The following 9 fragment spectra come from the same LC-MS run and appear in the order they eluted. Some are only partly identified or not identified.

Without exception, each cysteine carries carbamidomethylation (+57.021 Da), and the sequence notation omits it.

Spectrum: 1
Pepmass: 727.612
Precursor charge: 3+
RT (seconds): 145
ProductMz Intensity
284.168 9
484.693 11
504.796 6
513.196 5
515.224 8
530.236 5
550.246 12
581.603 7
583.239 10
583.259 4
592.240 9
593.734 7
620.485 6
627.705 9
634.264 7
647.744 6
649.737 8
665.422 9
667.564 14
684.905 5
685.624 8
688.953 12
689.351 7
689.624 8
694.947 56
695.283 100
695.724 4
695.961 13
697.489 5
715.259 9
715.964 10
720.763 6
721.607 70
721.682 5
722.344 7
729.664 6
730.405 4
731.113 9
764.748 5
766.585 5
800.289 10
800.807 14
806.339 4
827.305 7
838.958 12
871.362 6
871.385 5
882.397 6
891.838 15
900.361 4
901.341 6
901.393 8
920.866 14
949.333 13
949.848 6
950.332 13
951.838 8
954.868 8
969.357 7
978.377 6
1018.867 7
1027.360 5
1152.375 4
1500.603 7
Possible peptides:
1. KDDSHS[Phospho]AEDSEDEKEDHK: 55%
2. KDDSHSAEDS[Phospho]EDEKEDHK: 30%
3. KDDS[Phospho]HSAEDSEDEKEDHK: 10%
Too few site-determining ions to place the modification firmly.
Ions assigned under the best match: y2 at 284.168 | y8++ at 515.224 | b5 at 583.239 | b11-H3PO4++ at 592.240 | b12-H3PO4++ at 649.737 | parent-H3PO4+++ at 694.947 | parent-H3PO4+++ M+1 at 695.283 | parent-H2O+++ at 721.607 | b14++ at 827.305 | y7-H2O at 882.397 | b15++ at 891.838 | b16-H3PO4++ at 900.361 | b16++ at 949.333 | b8 at 950.332 | y16++ at 969.357 | b10 at 1152.375 | y13-H3PO4 at 1500.603

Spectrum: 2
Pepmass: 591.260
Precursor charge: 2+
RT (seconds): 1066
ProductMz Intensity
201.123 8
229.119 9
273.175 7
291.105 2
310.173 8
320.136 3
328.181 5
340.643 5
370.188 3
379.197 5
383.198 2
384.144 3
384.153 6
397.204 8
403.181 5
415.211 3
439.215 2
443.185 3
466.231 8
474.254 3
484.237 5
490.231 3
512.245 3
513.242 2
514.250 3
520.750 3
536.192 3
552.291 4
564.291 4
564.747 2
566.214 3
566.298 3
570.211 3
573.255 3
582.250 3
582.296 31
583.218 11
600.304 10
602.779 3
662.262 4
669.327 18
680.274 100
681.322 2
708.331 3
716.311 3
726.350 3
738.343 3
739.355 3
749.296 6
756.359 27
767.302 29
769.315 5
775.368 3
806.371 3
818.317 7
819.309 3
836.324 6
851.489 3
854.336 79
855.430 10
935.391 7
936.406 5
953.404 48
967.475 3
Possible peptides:
1. EVVSSPGSS[Phospho]PR: 75%
2. EVVSSPGS[Phospho]SPR: 20%
Too few site-determining ions to place the modification firmly.
Ions assigned under the best match: a2 at 201.123 | b2 at 229.119 | b3-H2O at 310.173 | b3 at 328.181 | y6++ at 340.643 | y7++ at 384.153 | b4-H2O at 397.204 | b4 at 415.211 | b5-H2O at 484.237 | parent-H2O++ at 582.250 | y6-H3PO4 at 582.296 | y5 at 583.218 | y6-H2O at 662.262 | y7-H3PO4 at 669.327 | y6 at 680.274 | y7-H2O at 749.296 | y8-H3PO4 at 756.359 | y7 at 767.302 | y8-H2O at 836.324 | y8 at 854.336 | y9-H3PO4 at 855.430 | y9-H2O at 935.391 | y9 at 953.404

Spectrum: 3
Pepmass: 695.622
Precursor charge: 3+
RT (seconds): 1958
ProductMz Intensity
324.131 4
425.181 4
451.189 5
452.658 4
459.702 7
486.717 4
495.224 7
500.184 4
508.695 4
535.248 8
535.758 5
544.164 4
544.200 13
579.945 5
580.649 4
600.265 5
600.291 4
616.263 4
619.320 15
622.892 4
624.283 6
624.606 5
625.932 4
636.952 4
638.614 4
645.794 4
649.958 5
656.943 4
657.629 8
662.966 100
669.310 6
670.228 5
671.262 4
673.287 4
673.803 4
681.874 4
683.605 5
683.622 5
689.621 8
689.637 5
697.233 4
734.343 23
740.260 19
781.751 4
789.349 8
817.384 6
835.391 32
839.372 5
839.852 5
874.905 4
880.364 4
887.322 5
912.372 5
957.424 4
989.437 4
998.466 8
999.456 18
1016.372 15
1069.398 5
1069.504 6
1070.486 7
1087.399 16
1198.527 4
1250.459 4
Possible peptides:
1. TDS[Phospho]REAFEAYTDHATYK: 75%
2. T[Phospho]DSREAFEAYTDHATYK: 25%
Too few site-determining ions to place the modification firmly.
Ions assigned under the best match: int(DHA) at 324.131 | b8-H3PO4++ at 459.702 | b9-H3PO4++ at 495.224 | b8-NH3++ at 500.184 | b8++ at 508.695 | y9++ at 535.248 | b9++ at 544.200 | y5 at 619.320 | parent-H3PO4+++ at 662.966 | parent-H2O+++ at 689.621 | y6 at 734.343 | b6 at 740.260 | b7-H3PO4 at 789.349 | y7-H2O at 817.384 | y7 at 835.391 | b15-H3PO4++ at 839.372 | b7 at 887.322 | b9-H3PO4 at 989.437 | y8 at 998.466 | b8 at 1016.372 | b9-H2O at 1069.398 | y9 at 1069.504 | b9 at 1087.399 | y10 at 1198.527 | b10 at 1250.459

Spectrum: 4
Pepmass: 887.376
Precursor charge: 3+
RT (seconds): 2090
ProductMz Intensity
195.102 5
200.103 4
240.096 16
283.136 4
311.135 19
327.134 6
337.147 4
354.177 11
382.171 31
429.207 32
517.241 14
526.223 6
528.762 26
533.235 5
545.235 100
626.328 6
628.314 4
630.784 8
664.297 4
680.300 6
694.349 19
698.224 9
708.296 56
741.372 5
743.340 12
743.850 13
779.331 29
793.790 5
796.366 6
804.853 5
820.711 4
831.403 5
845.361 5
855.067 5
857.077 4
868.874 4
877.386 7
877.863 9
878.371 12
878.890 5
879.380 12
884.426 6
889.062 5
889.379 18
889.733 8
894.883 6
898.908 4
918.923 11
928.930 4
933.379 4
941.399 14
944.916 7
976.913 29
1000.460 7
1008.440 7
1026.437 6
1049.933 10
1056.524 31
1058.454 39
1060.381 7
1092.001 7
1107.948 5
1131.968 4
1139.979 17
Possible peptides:
1. [Gln->pyro-Glu]-QQAAYYAQTS[Phospho]PQGM[Oxidation]PQHPPAPQGQ: 98%
Chemical formula: C112H163N32O40PS
Cleavages seen: 14 of 23
Ions assigned: int(QA) at 200.103 | b2 at 240.096 | a3 at 283.136 | b3 at 311.135 | int(YY) at 327.134 | a4 at 354.177 | b4 at 382.171 | y4 at 429.207 | a5 at 517.241 | y10++ at 528.762 | b5 at 545.235 | int(PQHPPA) at 628.314 | y12++ at 630.784 | a6 at 680.300 | y7 at 694.349 | b6 at 708.296 | y14++ at 743.340 | b7 at 779.331 | y8 at 831.403 | y16++ at 877.386 | b8-H2O at 889.379 | y17++ at 941.399 | y18-CH4SO++ at 944.916 | y18++ at 976.913 | b9 at 1008.440 | y19-NH3++ at 1049.933 | y10 at 1056.524 | y19++ at 1058.454 | b20-NH3++ at 1107.948 | y20++ at 1139.979

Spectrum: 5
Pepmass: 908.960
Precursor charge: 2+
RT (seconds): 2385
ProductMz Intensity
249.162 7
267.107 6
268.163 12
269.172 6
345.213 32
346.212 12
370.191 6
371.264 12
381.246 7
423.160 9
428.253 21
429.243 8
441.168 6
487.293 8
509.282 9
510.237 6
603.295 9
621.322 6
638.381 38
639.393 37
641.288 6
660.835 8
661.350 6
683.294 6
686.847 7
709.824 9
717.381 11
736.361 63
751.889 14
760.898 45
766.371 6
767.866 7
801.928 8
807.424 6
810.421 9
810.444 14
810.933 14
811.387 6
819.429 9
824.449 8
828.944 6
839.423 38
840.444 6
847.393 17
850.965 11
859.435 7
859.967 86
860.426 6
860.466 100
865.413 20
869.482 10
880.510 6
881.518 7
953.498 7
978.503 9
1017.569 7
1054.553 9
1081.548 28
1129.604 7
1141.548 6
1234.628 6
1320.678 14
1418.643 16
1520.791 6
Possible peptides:
1. VVSISSEHLEPIT[Phospho]PTK: 98%
Chemical formula: C77H130N19O29P
Cleavages seen: 7 of 15
Ions assigned: int(EH) at 267.107 | b3-H2O at 268.163 | y3 at 345.213 | b4-H2O at 381.246 | y4-H3PO4 at 428.253 | int(SSEH) at 441.168 | y9-H3PO4++ at 509.282 | y6-H3PO4 at 638.381 | y12-H3PO4++ at 660.835 | y12++ at 709.824 | y13-H3PO4++ at 717.381 | y6 at 736.361 | y14-H3PO4++ at 760.898 | y13++ at 766.371 | y15-H3PO4++ at 810.444 | b8 at 839.423 | y7-H2O at 847.393 | y15++ at 859.435 | parent-H3PO4++ at 859.967 | parent-H3PO4++ M+1 at 860.466 | y7 at 865.413 | y8-H3PO4 at 880.510 | y8 at 978.503 | y9-H3PO4 at 1017.569 | b10 at 1081.548 | y12-H3PO4 at 1320.678 | y12 at 1418.643 | y14-H3PO4 at 1520.791

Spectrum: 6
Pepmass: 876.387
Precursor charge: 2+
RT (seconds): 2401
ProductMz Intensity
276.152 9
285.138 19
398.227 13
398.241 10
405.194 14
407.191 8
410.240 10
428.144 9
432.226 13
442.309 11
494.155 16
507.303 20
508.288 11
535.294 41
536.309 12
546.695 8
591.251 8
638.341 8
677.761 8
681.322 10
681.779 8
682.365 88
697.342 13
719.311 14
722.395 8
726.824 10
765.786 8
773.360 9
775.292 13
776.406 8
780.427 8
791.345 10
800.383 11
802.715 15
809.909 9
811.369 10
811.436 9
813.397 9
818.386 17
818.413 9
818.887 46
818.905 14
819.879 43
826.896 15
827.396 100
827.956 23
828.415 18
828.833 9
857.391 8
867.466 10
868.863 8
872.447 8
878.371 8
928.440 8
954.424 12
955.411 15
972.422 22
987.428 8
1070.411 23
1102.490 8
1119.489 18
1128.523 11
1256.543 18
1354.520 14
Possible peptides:
1. GNLLHFPS[Phospho]SQGEEEK: 55%
2. GNLLHFPSS[Phospho]QGEEEK: 45%
Too few site-determining ions to place the modification firmly.
Ions assigned under the best match: y2 at 276.152 | b4 at 398.241 | y3 at 405.194 | a5 at 507.303 | b5 at 535.294 | y5 at 591.251 | y11++ at 677.761 | b6 at 682.365 | y6 at 719.311 | parent-H3PO4++ at 827.396 | y9-H3PO4 at 972.422 | y9 at 1070.411 | y10-H3PO4 at 1119.489 | y11-H3PO4 at 1256.543 | y11 at 1354.520

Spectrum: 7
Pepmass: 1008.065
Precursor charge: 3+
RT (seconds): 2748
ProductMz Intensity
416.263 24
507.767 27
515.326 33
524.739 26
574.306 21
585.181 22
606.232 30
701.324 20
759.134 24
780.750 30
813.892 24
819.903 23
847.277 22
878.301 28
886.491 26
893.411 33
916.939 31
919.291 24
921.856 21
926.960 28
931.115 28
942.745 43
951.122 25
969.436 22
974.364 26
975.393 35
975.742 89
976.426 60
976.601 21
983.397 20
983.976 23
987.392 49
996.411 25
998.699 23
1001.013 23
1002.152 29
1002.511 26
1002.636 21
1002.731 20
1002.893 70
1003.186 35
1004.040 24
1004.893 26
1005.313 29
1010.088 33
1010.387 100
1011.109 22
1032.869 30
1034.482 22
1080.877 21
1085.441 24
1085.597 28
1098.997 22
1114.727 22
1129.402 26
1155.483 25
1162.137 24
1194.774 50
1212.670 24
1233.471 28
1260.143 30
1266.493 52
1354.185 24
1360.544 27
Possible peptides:
1. HLES[Phospho]SDEDEKM[Oxidation]DEES[Phospho]AQIEEVLQR: 25%
2. HLESS[Phospho]DEDEKM[Oxidation]DEES[Phospho]AQIEEVLQR: 25%
3. HLES[Phospho]S[Phospho]DEDEKM[Oxidation]DEESAQIEEVLQR: 5%
4. other: 45%
Too few site-determining ions to place the modification firmly.
Ions assigned under the best match: y3 at 416.263 | y4 at 515.326 | b7 at 878.301 | y7 at 886.491 | parent-H3PO4+++ at 975.393 | y9 at 1085.597

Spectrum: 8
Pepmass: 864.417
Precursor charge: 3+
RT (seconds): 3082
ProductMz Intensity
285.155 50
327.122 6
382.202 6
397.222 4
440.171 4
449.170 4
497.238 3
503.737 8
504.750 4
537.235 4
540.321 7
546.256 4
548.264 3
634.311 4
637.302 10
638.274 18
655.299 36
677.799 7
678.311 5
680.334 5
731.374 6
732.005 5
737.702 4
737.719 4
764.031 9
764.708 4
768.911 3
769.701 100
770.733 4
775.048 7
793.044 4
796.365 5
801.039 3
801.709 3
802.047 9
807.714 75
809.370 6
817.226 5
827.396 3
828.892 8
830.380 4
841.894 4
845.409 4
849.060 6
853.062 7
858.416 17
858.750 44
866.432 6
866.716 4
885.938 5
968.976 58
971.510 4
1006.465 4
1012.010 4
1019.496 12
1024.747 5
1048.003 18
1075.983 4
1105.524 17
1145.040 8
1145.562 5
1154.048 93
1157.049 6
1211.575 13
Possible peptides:
1. GLNPDGTPALSTLGGFSPAS[Phospho]KPSSPR: 40%
2. GLNPDGTPALSTLGGFSPASKPSS[Phospho]PR: 35%
3. GLNPDGTPALSTLGGFSPASKPS[Phospho]SPR: 15%
Too few site-determining ions to place the modification firmly.
Ions assigned under the best match: b3 at 285.155 | b4 at 382.202 | b5 at 497.238 | y9++ at 503.737 | b6-NH3 at 537.235 | b7-NH3 at 638.274 | b7 at 655.299 | y13++ at 677.799 | y23+++ at 769.701 | y24+++ at 807.714 | y25+++ at 845.409 | parent-H2O+++ at 858.416 | parent-NH3+++ at 858.750 | y19++ at 968.976 | y9 at 1006.465 | y20++ at 1019.496 | y21++ at 1048.003 | y22++ at 1105.524 | y23-H2O++ at 1145.040 | y23++ at 1154.048

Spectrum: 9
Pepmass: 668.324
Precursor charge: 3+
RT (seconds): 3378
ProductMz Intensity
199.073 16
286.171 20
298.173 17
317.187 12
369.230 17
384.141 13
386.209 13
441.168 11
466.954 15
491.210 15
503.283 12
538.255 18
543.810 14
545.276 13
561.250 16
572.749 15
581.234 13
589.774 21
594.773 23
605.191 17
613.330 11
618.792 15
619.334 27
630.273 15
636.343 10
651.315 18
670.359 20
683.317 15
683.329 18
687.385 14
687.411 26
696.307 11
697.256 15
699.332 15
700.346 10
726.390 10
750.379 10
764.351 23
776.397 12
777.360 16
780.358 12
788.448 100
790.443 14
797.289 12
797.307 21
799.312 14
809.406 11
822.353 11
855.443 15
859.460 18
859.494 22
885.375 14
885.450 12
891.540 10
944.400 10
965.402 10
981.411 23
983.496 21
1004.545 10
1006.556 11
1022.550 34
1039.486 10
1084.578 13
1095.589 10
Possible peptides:
1. TIS[Phospho]AQDTLAYATALLNEK: 50%
2. T[Phospho]ISAQDTLAYATALLNEK: 30%
3. TISAQDT[Phospho]LAYATALLNEK: 10%
Too few site-determining ions to place the modification firmly.
Ions assigned under the best match: y7-NH3++ at 386.209 | y4 at 503.283 | b5 at 581.234 | y6 at 687.411 | b7-H3PO4 at 699.332 | y7 at 788.448 | b7 at 797.307 | y8 at 859.494 | b9 at 981.411 | y9-H2O at 1004.545 | y9 at 1022.550

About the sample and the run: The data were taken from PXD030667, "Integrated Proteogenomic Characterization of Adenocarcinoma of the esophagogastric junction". The specimen is from Homo sapiens. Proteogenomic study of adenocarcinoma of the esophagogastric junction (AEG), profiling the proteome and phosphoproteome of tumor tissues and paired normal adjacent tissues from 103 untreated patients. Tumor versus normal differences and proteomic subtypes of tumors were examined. The protein sample was treated with trypsin for digestion. Measurements were performed with autoflex as the instrument.